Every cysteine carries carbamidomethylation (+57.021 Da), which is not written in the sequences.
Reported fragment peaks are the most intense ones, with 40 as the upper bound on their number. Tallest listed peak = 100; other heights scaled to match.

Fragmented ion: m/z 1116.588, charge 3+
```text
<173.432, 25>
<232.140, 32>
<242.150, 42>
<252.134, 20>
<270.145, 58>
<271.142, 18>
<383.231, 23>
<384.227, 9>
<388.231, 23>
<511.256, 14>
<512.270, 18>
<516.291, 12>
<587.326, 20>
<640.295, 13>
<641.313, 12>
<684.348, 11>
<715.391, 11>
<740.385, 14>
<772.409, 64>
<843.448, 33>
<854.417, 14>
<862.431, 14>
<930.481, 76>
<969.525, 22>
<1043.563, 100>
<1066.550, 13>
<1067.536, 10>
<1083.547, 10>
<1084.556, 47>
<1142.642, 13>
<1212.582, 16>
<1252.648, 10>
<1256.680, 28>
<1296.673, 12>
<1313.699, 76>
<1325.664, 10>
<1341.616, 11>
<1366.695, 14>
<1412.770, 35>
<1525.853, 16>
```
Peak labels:
* 232.14 = y2
* 388.23 = y4
* 516.29 = y5
* 587.33 = y6
* 715.39 = y7
* 772.41 = y8
* 843.45 = y9
* 930.48 = y10
* 1043.56 = y11
* 1142.64 = y12
* 1256.68 = y13
* 1313.70 = y14
* 1412.77 = y15
* 1525.85 = y16
* 270.15 = b2
* 383.23 = b3
* 512.27 = b4
* 641.31 = b5
* 969.53 = b8
* 1084.56 = b9
* 1252.65 = b11
* 1366.70 = b12
* 740.39 = b13 2+
* 862.43 = b15 2+
* 1296.67 = y14-NH3
* 252.13 = b2-H2O
* 1066.55 = b9-H2O
* 1067.54 = b9-NH3
* 242.15 = a2
* 271.14 = int VGN
* 384.23 = int IVGN
* 511.26 = int PANID
* 640.30 = int PANIDE
Call: (ac)-NILEETKVDPANIDEVIVGNVLSAGQAQGVGR
Match confidence: highly likely
Not ruled out: none found
Chemical formula: C143H239N41O51 | Monoisotopic mass: 3346.7369 Da | Protein match: Acetyl-CoA C-acetyltransferase (atoB, D5RE94) | Observed mass: 3346.742 Da

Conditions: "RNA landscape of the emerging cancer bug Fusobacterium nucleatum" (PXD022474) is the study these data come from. This one is from Fusobacterium nucleatum subsp. nucleatum ATCC 23726. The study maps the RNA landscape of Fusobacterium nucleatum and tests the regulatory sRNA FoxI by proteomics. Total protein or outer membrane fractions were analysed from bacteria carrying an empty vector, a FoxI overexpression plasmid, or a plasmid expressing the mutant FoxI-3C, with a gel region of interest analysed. Sample conditions: strain: ATCC 23726. Protease for the digest: trypsin. Acquisition: HCD on Orbitrap Fusion.